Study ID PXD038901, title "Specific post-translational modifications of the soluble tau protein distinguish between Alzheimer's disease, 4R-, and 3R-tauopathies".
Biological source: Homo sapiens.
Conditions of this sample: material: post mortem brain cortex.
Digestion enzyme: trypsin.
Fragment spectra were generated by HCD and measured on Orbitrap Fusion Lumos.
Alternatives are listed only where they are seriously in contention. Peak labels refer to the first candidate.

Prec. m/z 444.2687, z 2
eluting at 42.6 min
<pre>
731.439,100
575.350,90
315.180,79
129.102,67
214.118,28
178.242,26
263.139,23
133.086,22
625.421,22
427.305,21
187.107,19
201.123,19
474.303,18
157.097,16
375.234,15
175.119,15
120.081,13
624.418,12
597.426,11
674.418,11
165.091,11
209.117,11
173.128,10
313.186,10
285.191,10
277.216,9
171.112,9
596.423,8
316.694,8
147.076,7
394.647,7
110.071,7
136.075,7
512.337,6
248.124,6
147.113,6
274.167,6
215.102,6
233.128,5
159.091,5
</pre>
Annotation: y1 +R = 175.119 | y3 +LS = 375.234 | y4 +V = 474.303 | y5 +T = 575.350 | y6 +V = 674.418 | y7 +G = 731.439 | b1 +(+43.01)-I = 157.097 | b2 +G = 214.118 | b3 +V = 313.186 | a1 = 129.102 | a3 = 285.191 | internal-VT-CO = 173.128 | internal-VT = 201.123
Matches:
  (+43.01)-IGVTVLSR, medium, 70%
  (+43.01)-LGVTVLSR, very low, 15%
Neutral mass: 886.523 Da